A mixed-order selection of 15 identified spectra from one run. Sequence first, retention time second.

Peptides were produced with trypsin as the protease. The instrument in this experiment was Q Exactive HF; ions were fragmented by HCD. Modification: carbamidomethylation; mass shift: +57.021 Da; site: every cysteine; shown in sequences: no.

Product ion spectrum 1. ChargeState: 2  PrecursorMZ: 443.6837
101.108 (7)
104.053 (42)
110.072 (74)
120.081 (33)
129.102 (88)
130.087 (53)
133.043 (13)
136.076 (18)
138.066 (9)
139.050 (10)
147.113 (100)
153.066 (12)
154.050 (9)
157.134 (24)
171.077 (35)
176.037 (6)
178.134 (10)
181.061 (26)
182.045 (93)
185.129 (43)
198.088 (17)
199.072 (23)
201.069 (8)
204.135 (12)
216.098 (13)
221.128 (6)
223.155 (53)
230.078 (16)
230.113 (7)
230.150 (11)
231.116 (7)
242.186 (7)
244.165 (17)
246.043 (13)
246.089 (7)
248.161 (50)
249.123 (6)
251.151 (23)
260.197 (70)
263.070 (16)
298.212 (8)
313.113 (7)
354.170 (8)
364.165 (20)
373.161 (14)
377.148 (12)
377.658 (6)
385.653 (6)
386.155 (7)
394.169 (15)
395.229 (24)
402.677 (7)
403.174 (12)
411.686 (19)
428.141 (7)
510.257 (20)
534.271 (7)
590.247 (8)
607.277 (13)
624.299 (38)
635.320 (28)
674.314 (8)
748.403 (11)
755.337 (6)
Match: DM(+15.99)NDFTK [0.99]
Peaks accounted for: imm K at 101.108, imm M at 104.053, imm F at 120.081, y1-H2O at 129.102, y1-NH3 at 130.087, y1 at 147.113, b2-CH4SO at 199.072, y2-H2O at 230.150, y2 at 248.161, b2 at 263.070, b3-CH4SO at 313.113, internal-NDF at 377.148, y6-NH3(2+) at 377.658, y3 at 395.229, p-CH4SO(2+) at 411.686, b4-CH4SO at 428.141, y4 at 510.257, y5-NH3 at 607.277, y5 at 624.299
Eluted at 12.5 min

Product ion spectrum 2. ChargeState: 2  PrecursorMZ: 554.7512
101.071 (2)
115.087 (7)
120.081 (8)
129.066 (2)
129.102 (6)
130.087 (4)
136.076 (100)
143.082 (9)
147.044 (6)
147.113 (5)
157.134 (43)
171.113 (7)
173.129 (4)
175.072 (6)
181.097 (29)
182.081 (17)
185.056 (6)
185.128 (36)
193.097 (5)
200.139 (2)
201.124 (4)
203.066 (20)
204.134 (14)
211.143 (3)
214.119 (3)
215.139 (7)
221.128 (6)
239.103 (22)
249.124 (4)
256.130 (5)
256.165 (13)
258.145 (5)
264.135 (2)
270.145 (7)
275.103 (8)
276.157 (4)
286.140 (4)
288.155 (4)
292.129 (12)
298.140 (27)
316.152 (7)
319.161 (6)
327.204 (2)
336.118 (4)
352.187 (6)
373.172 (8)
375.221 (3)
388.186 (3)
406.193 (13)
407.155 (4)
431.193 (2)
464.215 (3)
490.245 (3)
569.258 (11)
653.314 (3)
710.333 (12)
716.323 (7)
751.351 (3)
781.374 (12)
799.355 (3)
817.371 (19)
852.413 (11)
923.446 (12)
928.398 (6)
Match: YQTFYSDGK [0.99]
Peaks accounted for: imm Q at 101.071, imm F at 120.081, y1-H2O at 129.102, y1-NH3 at 130.087, imm Y at 136.076, y1 at 147.113, y2 at 204.134, a2 at 264.135, b2-NH3 at 275.103, b2 at 292.129, y3 at 319.161, y4-H2O at 388.186, y4 at 406.193, y8-H2O(2+) at 464.215, y5 at 569.258, y6 at 716.323, y7-H2O at 799.355, y7 at 817.371, y8-NH3 at 928.398
Eluted at 23.6 min

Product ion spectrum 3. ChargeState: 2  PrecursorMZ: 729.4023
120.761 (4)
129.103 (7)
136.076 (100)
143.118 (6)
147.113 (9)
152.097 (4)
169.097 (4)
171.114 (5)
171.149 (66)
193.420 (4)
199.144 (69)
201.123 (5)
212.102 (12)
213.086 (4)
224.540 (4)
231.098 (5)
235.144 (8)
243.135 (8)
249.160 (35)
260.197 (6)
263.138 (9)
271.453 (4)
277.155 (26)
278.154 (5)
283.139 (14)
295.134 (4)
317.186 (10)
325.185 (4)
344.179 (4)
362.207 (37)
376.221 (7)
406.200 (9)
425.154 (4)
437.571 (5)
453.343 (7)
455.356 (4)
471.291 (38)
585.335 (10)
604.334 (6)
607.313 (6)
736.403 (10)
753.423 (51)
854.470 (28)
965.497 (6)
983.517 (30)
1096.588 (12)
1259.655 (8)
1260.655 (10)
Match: VVYLETPANPNLK [0.99]
Peaks accounted for: y1-H2O at 129.103, imm Y at 136.076, y1 at 147.113, internal-PA at 169.097, a2 at 171.149, b2 at 199.144, internal-NP at 212.102, internal-ET-H2O at 213.086, internal-ET at 231.098, internal-VY-CO at 235.144, internal-LE at 243.135, internal-YL-CO at 249.160, y2 at 260.197, internal-VY at 263.138, internal-YL at 277.155, internal-PAN at 283.139, internal-PNL at 325.185, internal-LET at 344.179, b3 at 362.207, internal-VYL at 376.221, internal-YLE at 406.200, y4 at 471.291, y5 at 585.335, b5 at 604.334, y7-NH3 at 736.403, y7 at 753.423, y8 at 854.470, y9-H2O at 965.497, y9 at 983.517, y10 at 1096.588, y11 at 1259.655, y11 13C at 1260.655
Eluted at 34.1 min

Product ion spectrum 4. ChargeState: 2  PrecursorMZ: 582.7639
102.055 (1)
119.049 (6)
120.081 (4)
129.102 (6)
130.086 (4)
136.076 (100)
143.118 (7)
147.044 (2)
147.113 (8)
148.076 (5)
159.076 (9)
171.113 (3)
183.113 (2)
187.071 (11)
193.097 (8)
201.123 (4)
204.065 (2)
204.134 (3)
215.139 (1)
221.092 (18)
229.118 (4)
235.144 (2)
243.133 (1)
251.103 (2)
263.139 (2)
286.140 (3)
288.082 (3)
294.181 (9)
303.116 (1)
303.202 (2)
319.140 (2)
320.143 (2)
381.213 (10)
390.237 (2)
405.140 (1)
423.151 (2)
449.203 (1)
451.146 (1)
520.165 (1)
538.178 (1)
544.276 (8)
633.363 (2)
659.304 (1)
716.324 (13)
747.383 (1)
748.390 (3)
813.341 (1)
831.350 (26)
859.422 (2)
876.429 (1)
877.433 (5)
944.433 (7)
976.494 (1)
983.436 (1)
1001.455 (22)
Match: YGIDGDYSFK [0.99]
Peaks accounted for: imm F at 120.081, y1-H2O at 129.102, y1-NH3 at 130.086, imm Y at 136.076, internal-GI-CO at 143.118, y1 at 147.113, internal-GI at 171.113, a2 at 193.097, internal-ID-CO at 201.123, b2 at 221.092, internal-ID at 229.118, internal-YS at 251.103, internal-GID at 286.140, internal-DGD at 288.082, y2 at 294.181, y3 at 381.213, internal-GDYS at 423.151, b4 at 449.203, internal-DGDY at 451.146, y4 at 544.276, y5 at 659.304, y6 at 716.324, y7-H2O at 813.341, y7 at 831.350, y8 at 944.433, y9 at 1001.455
Eluted at 35.7 min

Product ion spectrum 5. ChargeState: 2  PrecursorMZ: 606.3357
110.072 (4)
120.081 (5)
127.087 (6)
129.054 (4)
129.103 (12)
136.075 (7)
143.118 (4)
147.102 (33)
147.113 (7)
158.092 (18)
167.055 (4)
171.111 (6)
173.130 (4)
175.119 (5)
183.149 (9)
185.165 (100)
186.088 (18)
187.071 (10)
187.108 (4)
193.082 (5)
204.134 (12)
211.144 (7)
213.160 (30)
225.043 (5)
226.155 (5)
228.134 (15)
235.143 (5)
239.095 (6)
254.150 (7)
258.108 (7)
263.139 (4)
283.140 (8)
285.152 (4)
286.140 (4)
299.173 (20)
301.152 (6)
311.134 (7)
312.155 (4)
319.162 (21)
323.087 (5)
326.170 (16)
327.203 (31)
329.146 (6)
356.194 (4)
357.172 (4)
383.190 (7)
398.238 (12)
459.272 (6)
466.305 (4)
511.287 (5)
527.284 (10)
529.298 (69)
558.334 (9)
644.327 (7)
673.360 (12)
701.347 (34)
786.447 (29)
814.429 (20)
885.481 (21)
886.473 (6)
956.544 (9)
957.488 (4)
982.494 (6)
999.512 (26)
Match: VINALGDPIDGK [0.99]
Peaks accounted for: y1-H2O at 129.103, internal-LG-CO at 143.118, y1 at 147.113, internal-NA-CO at 158.092, internal-LG at 171.111, internal-PI-CO at 183.149, a2 at 185.165, internal-NA at 186.088, y2-NH3 at 187.108, y2 at 204.134, internal-PI at 211.144, b2 at 213.160, internal-IN at 228.134, internal-LGD at 286.140, internal-INA at 299.173, y3-H2O at 301.152, y3 at 319.162, internal-DPI at 326.170, b3 at 327.203, internal-NALG at 356.194, internal-LGDP at 383.190, b4 at 398.238, y5-H2O at 511.287, y5 at 529.298, y6 at 644.327, y7 at 701.347, y8 at 814.429, y10-NH3 at 982.494, y10 at 999.512
Eluted at 32.8 min

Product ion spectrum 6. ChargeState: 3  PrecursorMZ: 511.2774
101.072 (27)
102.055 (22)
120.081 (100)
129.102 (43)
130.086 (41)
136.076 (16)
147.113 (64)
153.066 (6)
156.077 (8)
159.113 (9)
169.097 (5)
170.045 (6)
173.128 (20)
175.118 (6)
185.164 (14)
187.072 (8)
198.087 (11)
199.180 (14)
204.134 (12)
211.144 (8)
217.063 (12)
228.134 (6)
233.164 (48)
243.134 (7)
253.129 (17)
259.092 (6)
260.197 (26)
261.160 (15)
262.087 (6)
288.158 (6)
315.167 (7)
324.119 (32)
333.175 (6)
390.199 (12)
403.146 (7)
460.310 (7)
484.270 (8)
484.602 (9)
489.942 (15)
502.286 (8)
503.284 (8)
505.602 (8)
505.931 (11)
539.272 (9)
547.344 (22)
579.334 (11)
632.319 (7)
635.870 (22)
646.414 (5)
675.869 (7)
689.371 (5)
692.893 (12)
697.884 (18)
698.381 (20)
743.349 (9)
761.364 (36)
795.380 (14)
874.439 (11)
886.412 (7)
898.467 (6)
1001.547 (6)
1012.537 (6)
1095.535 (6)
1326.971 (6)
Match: M(+15.99)NIRPEEVSSIIK [0.99]
Peaks accounted for: imm E at 102.055, y1-H2O at 129.102, y1-NH3 at 130.086, y1 at 147.113, b2-CH4SO at 198.087, y2 at 260.197, b2 at 262.087, internal-SSI at 288.158, y4 at 460.310, p-CH4SO(3+) at 489.942, p-NH3(3+) at 505.602, y5 at 547.344, y10(2+) at 579.334, y11(2+) at 635.870, y6 at 646.414, y12(2+) at 692.893, b7 at 886.412, y9 at 1001.547
Eluted at 32.1 min

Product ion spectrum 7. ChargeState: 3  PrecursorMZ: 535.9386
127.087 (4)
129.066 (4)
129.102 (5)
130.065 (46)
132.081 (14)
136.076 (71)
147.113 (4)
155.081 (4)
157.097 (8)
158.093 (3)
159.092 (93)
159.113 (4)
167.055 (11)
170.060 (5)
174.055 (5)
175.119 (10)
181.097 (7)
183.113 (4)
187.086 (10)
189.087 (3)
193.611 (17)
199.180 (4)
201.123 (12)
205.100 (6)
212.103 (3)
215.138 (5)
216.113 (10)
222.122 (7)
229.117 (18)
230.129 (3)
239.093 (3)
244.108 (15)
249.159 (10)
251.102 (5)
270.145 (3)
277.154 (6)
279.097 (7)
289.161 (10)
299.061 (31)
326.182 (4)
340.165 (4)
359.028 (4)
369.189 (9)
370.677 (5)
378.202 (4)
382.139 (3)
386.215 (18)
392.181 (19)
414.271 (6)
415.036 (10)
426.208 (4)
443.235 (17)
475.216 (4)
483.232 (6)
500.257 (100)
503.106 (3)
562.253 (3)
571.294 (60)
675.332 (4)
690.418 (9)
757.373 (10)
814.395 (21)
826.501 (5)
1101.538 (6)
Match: IDYITSVGWAGGPGGR [0.99]
Peaks accounted for: internal-GP-CO at 127.087, internal-AG at 129.066, internal-VG-CO at 129.102, imm Y at 136.076, internal-GP at 155.081, internal-VG at 157.097, y1-NH3 at 158.093, imm W at 159.092, y1 at 175.119, internal-TS at 189.087, y4(2+) at 193.611, a2 at 201.123, internal-GGP at 212.103, internal-IT at 215.138, internal-GW-CO at 216.113, y5(2+) at 222.122, b2 at 229.117, internal-GW at 244.108, internal-YI-CO at 249.159, internal-DY-CO at 251.102, internal-YI at 277.154, internal-DY at 279.097, y3 at 289.161, y4-NH3 at 369.189, y8-NH3(2+) at 370.677, internal-YIT at 378.202, y4 at 386.215, b3 at 392.181, y5-NH3 at 426.208, y5 at 443.235, y6-NH3 at 483.232, y6 at 500.257, y7 at 571.294, b6-H2O at 675.332, y8 at 757.373, y9 at 814.395, y12 at 1101.538
Eluted at 44.5 min

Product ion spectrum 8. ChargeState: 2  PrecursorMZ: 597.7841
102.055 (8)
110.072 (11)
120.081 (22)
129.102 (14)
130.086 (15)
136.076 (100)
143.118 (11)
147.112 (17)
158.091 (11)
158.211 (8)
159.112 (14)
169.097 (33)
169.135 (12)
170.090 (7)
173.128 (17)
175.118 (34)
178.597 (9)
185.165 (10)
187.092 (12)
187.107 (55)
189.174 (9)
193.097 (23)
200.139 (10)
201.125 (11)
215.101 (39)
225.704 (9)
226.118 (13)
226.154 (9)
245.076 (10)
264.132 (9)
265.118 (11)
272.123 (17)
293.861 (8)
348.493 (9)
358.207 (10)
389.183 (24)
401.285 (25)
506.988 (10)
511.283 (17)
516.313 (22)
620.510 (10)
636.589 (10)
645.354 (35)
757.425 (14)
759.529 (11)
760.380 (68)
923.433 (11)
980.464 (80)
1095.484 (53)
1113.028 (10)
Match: VDGYDEDILR [0.99]
Peaks accounted for: imm E at 102.055, imm Y at 136.076, y1-NH3 at 158.091, y1 at 175.118, a2 at 187.107, b2 at 215.101, internal-DE at 245.076, b3 at 272.123, y3 at 401.285, y4 at 516.313, y5 at 645.354, y6 at 760.380, y8 at 980.464, y9 at 1095.484
Eluted at 34.0 min

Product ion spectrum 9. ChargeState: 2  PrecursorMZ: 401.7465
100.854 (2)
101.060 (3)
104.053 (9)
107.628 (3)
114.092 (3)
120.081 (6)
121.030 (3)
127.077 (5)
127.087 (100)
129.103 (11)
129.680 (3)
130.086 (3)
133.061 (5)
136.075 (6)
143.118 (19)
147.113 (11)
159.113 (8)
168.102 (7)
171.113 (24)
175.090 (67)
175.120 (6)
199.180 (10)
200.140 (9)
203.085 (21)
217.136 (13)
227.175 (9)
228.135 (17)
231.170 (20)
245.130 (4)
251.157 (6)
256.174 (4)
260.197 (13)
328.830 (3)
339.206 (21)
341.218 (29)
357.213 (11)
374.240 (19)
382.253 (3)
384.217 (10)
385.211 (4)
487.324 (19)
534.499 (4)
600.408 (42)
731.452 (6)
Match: AMILNLK [0.99]
Peaks accounted for: imm M at 104.053, y1-H2O at 129.103, y1-NH3 at 130.086, y1 at 147.113, a2 at 175.090, b2 at 203.085, y2 at 260.197, internal-ILN at 341.218, y3-NH3 at 357.213, y3 at 374.240, y4 at 487.324, y5 at 600.408, y6 at 731.452
Eluted at 36.4 min

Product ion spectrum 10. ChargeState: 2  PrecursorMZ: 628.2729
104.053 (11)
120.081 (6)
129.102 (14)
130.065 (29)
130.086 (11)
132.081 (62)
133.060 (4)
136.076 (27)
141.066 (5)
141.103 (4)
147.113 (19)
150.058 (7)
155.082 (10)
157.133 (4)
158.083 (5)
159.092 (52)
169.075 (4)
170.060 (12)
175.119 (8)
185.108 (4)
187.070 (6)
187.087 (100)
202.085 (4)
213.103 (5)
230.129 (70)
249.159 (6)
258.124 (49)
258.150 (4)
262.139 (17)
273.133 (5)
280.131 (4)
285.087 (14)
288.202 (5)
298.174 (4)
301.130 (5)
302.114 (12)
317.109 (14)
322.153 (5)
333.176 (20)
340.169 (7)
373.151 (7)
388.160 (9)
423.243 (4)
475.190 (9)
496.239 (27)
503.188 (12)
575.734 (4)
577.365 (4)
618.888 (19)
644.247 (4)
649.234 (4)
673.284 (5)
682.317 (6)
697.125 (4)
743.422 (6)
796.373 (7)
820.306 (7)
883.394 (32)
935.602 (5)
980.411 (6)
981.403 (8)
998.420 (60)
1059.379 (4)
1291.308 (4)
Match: AWDSNWYADK [0.99]
Peaks accounted for: y1-H2O at 129.102, y1-NH3 at 130.086, imm Y at 136.076, y1 at 147.113, imm W at 159.092, internal-AD at 187.070, a2 at 230.129, b2 at 258.124, y2 at 262.139, internal-NW-CO at 273.133, internal-NW at 301.130, internal-WD at 302.114, internal-DSN at 317.109, y3 at 333.176, b3 at 373.151, internal-SNW at 388.160, y4 at 496.239, internal-WDSN at 503.188, y5 at 682.317, y7 at 883.394, y8-H2O at 980.411, y8-NH3 at 981.403, y8 at 998.420
Eluted at 38.8 min

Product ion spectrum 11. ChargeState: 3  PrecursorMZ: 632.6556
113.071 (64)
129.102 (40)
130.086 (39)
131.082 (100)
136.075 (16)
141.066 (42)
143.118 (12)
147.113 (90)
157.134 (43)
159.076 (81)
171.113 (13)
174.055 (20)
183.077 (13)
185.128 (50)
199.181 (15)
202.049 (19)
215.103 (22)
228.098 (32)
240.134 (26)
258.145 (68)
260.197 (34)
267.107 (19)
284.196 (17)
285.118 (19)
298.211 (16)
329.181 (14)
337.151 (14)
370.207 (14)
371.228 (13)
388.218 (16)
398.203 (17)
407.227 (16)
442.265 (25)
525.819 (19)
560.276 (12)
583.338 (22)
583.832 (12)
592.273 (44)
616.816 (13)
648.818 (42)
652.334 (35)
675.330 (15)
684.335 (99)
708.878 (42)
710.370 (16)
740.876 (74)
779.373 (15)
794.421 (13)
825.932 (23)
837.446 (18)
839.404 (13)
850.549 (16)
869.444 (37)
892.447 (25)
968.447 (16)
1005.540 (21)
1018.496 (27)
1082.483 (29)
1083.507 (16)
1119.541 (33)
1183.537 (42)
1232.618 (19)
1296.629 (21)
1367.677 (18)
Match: GTSGLLALTNEEM(+15.99)RPYK [0.99]
Peaks accounted for: y1-H2O at 129.102, y1-NH3 at 130.086, a2 at 131.082, imm Y at 136.075, b2-H2O at 141.066, internal-GL-CO at 143.118, y1 at 147.113, internal-LA-CO at 157.134, b2 at 159.076, internal-GL at 171.113, internal-LA at 185.128, b3-H2O at 228.098, internal-SGL-H2O at 240.134, internal-SGL at 258.145, internal-GLL at 284.196, b4-H2O at 285.118, internal-LLA at 298.211, internal-LTN at 329.181, internal-SGLL at 371.228, b5-H2O at 398.203, y3 at 407.227, y9-CH4SO(2+) at 560.276, y9(2+) at 592.273, y10-CH4SO(2+) at 616.816, y10(2+) at 648.818, y11-CH4SO(2+) at 652.334, y11-H2O(2+) at 675.330, y11(2+) at 684.335, y12-CH4SO(2+) at 708.878, y5 at 710.370, y12(2+) at 740.876, y14(2+) at 825.932, y15-CH4SO(2+) at 837.446, y6 at 839.404, y15(2+) at 869.444, y7 at 968.447, y8-CH4SO at 1018.496, y8 at 1082.483, y9-CH4SO at 1119.541, y9 at 1183.537, y10-CH4SO at 1232.618, y10 at 1296.629, y11 at 1367.677
Eluted at 36.9 min

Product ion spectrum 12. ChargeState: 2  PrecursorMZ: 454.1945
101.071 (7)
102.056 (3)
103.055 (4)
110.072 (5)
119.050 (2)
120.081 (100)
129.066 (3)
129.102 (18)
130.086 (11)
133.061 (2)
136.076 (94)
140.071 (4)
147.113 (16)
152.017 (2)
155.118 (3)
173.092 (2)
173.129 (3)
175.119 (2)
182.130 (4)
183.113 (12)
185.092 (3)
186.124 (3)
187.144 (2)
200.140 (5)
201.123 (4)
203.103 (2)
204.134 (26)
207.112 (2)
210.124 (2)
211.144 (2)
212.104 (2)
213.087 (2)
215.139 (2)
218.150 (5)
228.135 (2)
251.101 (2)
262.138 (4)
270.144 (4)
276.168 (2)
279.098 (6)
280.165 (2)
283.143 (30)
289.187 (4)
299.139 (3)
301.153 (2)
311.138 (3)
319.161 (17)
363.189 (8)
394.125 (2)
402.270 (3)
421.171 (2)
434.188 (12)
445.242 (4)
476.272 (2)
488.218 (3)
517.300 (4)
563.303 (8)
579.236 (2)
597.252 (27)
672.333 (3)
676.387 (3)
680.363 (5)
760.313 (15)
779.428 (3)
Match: FYYDDGK [0.99]
Peaks accounted for: imm F at 120.081, y1-H2O at 129.102, y1-NH3 at 130.086, imm Y at 136.076, y1 at 147.113, y2-H2O at 186.124, y2 at 204.134, internal-YD-CO at 251.101, internal-YD at 279.098, a2 at 283.143, y3-H2O at 301.153, b2 at 311.138, y3 at 319.161, internal-YDD at 394.125, y4 at 434.188, y5-H2O at 579.236, y5 at 597.252, y6 at 760.313
Likely interfering peptide: QVYDIAAK/2 at m/z 454.25, with y2 at 218.150, b2 at 228.135, y3 at 289.187, y4 at 402.270, y5 at 517.300, y6 at 680.363, y7 at 779.428
Eluted at 21.3 min

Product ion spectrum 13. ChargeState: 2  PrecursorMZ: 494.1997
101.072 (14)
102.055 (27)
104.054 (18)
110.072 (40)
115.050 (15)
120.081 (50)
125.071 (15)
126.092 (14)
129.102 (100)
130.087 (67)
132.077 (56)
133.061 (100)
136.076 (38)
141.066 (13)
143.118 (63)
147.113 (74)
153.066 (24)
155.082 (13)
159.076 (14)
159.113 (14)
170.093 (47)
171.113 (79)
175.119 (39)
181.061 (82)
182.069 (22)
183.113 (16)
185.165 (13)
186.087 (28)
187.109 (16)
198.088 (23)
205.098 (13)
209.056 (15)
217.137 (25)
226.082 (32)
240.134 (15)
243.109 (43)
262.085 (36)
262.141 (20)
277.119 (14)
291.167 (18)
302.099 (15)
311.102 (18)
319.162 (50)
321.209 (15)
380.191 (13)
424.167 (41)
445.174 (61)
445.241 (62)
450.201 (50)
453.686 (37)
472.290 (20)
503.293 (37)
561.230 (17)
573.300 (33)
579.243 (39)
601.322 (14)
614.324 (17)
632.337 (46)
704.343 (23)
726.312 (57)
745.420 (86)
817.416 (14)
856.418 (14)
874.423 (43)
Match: NM(+15.99)FEMGDK [0.99]
Peaks accounted for: imm E at 102.055, imm M at 104.054, imm F at 120.081, y1-H2O at 129.102, y1-NH3 at 130.087, y1 at 147.113, b2-CH4SO at 198.088, b2 at 262.085, y2 at 262.141, y3 at 319.162, y4 at 450.201, y5-H2O at 561.230, y5 at 579.243, y6 at 726.312
Eluted at 20.0 min

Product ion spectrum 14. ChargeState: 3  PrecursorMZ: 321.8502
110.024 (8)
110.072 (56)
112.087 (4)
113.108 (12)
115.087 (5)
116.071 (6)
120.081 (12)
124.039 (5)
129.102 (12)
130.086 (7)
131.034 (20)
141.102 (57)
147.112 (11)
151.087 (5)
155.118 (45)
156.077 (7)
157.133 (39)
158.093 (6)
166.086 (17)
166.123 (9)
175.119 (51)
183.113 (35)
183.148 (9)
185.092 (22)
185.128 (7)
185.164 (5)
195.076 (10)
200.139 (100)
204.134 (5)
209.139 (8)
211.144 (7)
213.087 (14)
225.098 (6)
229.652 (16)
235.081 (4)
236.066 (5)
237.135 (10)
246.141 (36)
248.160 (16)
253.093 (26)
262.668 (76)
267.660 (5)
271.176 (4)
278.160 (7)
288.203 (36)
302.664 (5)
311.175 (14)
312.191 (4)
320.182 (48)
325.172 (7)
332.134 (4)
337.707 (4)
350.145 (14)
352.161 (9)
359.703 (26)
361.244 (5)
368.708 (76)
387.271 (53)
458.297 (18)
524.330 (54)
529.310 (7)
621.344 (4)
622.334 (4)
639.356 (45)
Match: NIPDHVIR [0.99]
Peaks accounted for: imm H at 110.072, imm R-NH3 at 112.087, y1-NH3 at 158.093, y1 at 175.119, internal-IP-CO at 183.148, internal-PD-CO at 185.092, a2 at 200.139, internal-HV-CO at 209.139, internal-IP at 211.144, internal-PD at 213.087, internal-DH-CO at 225.098, internal-HV at 237.135, y6(3+) at 246.141, internal-DH at 253.093, y4(2+) at 262.668, y2-NH3 at 271.176, y2 at 288.203, y5-H2O(2+) at 311.175, y5(2+) at 320.182, internal-PDH at 350.145, internal-DHV at 352.161, y6-H2O(2+) at 359.703, y6(2+) at 368.708, y3 at 387.271, y4 at 524.330, y5-H2O at 621.344, y5-NH3 at 622.334, y5 at 639.356
Eluted at 18.7 min

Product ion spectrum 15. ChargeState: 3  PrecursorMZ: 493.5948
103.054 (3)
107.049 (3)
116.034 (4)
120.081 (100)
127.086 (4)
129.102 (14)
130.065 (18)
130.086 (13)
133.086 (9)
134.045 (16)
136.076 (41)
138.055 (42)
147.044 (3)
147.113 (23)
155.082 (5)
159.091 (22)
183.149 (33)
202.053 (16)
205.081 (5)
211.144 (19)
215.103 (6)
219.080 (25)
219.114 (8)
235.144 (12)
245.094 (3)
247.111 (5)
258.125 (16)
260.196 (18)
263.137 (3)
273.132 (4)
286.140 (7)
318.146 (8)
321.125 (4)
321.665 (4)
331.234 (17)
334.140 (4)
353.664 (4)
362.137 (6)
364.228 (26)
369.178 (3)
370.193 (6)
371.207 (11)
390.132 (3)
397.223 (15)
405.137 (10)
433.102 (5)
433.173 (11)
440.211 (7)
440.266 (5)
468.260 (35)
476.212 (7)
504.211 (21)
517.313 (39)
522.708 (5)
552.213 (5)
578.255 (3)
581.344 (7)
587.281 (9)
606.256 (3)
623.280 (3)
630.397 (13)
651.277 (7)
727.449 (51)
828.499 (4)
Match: AM(+15.99)VDAFTPIWALK [0.99]
Peaks accounted for: imm F at 120.081, y1-H2O at 129.102, y1-NH3 at 130.086, y1 at 147.113, b2-CH4SO at 155.082, imm W at 159.091, internal-PI-CO at 183.149, internal-PI at 211.144, internal-VD at 215.103, b2 at 219.080, internal-AF at 219.114, internal-M(+15.99)V at 247.111, internal-WA at 258.125, y2 at 260.196, internal-VDA at 286.140, b3 at 318.146, y3 at 331.234, internal-DAF at 334.140, internal-M(+15.99)VD at 362.137, y6(2+) at 364.228, b4-CH4SO at 369.178, internal-IWA at 371.207, internal-PIW at 397.223, b4 at 433.173, b5-CH4SO at 440.211, internal-PIWA at 468.260, b5 at 504.211, y4 at 517.313, internal-PIWAL at 581.344, b6-CH4SO at 587.281, y5 at 630.397, b6 at 651.277, y6 at 727.449, y7 at 828.499
Eluted at 50.5 min